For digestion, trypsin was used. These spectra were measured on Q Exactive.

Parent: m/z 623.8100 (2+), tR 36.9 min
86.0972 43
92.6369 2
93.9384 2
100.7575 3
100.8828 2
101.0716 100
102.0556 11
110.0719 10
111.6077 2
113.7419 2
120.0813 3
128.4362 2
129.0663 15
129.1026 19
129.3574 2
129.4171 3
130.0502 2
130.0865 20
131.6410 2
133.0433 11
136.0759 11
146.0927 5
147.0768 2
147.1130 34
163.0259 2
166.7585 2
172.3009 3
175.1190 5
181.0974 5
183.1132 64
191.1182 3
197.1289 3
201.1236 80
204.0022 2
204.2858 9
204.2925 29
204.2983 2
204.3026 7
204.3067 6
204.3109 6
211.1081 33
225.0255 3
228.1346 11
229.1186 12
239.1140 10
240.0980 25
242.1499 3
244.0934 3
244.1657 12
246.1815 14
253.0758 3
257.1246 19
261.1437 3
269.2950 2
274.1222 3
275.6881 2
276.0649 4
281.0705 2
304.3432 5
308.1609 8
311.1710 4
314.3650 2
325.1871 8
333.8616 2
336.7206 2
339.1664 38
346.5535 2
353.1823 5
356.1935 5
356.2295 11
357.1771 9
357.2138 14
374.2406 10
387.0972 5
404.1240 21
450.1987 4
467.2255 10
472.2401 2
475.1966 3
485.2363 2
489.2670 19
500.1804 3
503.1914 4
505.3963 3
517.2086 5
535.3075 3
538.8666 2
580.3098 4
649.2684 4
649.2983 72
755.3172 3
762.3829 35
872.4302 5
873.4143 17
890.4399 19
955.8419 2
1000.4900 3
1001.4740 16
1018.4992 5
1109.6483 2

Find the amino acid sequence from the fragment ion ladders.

Precursor m/z = 623.8100, charge = 2+, neutral mass = 1245.605 Da.

y fragments, read from the C-terminus, starting with one water and one proton (19.018):
y1 147.1130: +128.0952 = K
y2 246.1815: +99.0685 = V
y3 374.2406: +128.0591 = Q
y4 489.2670: +115.0264 = D
y5 649.2983: +160.0313 = C(+57.02)
y6 762.3829: +113.0846 = L/I
y7 890.4399: +128.0570 = Q
y8 1018.4992: +128.0593 = Q
Gap between the last y ion and the whole peptide (MH+): 228.11 = a gap (could be D + L/I, or E + V, in either order)

Beginning at a proton (1.007), read the b ions from the N-terminus:
b2 229.1186: +228.1113 = a gap (could be D + L/I, or E + V, or M + P, in either order)
b3 357.1771: +128.0585 = Q
b4 485.2363: +128.0592 = Q

What the steps support is [gap 228.1113]QQLC(+57.02)DQVK; they leave the rest open. L is written for L/I.

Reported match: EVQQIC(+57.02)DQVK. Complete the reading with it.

EV accounts for the 228.1113 gap (calc. 228.111).
Total: 1245.602 Da calculated, 1245.605 Da from the precursor.

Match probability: 0.99
Identified fragments: {"y1 +K": 147.1130, "y2 +V": 246.1815, "y3 +Q": 374.2406, "y4 +D": 489.2670, "y5 +C(+57.02)": 649.2983, "y6 +I": 762.3829, "y7 +Q": 890.4399, "y8 +Q": 1018.4992, "b2 +EV": 229.1186, "b3 +Q": 357.1771, "b4 +Q": 485.2363, "y1-H2O": 129.1026, "y1-NH3": 130.0865, "y3-H2O": 356.2295, "y3-NH3": 357.2138, "y4-NH3": 472.2401, "y7-H2O": 872.4302, "y7-NH3": 873.4143, "y8-H2O": 1000.4900, "y8-NH3": 1001.4740, "b2-H2O": 211.1081, "b3-H2O": 339.1664, "b4-H2O": 467.2255, "b5-H2O": 580.3098, "a1": 102.0556, "a2": 201.1236, "internal VQ": 228.1346, "internal QI": 242.1499, "internal DQ": 244.0934, "internal QQ": 257.1246, "internal IC(+57.02)": 274.1222, "internal C(+57.02)D": 276.0649, "internal VQQ": 356.1935, "internal C(+57.02)DQ": 404.1240, "internal C(+57.02)DQV": 503.1914, "internal QIC(+57.02)D": 517.2086, "L/I immonium": 86.0972, "Q immonium": 101.0716, "C(cam) immonium": 133.0433}